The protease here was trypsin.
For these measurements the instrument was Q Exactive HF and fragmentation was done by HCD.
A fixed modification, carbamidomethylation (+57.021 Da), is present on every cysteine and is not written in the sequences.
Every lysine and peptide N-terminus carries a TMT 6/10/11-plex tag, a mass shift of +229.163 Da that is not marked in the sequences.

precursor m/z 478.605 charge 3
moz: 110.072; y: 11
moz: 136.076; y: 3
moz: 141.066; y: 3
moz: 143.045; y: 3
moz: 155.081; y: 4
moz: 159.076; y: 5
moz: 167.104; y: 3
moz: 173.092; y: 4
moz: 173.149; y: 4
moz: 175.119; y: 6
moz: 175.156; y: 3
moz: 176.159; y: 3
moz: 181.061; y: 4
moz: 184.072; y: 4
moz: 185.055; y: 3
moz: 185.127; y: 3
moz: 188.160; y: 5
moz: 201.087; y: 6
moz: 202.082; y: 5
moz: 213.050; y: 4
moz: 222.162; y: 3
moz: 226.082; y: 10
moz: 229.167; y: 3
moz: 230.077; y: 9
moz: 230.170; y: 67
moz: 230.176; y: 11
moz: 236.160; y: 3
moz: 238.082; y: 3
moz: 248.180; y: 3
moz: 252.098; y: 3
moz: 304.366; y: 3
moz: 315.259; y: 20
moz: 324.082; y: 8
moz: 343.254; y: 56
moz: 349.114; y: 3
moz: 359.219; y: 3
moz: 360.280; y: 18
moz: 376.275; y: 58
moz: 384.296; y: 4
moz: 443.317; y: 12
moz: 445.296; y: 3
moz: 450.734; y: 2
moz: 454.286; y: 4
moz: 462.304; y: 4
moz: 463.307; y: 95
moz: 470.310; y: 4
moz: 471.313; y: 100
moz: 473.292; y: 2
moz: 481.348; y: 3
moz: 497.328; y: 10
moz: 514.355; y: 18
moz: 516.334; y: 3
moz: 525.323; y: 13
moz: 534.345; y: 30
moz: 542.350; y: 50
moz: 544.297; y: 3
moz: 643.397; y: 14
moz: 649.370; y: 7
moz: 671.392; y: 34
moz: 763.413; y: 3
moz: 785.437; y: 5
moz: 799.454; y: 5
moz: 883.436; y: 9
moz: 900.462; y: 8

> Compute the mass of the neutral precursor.
Take the m/z, subtract 1.00728, multiply what remains by 3, and you get 1432.793 Da.

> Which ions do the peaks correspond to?
y1 +K	376.28
y2 +S	463.31
y3 +A	534.35
y4 +D	649.37
y5 +N	763.41
b1 +L	343.25
b2 +Q	471.31
b3 +A	542.35
b4 +E	671.39
b5 +N	785.44
b6 +D	900.46
y2-H2O	445.30
y3-H2O	516.33
b2-NH3	454.29
b3-NH3	525.32
b6-NH3	883.44
a1	315.26
a2	443.32
a3	514.36
a4	643.40
int. AS-H2O	141.07
int. AS	159.08
int. AE-CO	173.09
int. AE	201.09
int. ND-CO	202.08
int. ND	230.08
whole tag	230.17

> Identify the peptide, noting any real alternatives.
LQAENDASK 99%

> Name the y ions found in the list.
y1, y2, y3, y4 and y5.

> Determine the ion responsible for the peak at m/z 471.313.
m/z: 471.313 | Ion: b2 | Description: the first 2 residues (LQ), charge 1+

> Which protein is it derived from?
Kinesin-1 heavy chain (KIF5B, P33176), residues 477 to 485.

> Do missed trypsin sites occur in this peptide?
No missed cleavages.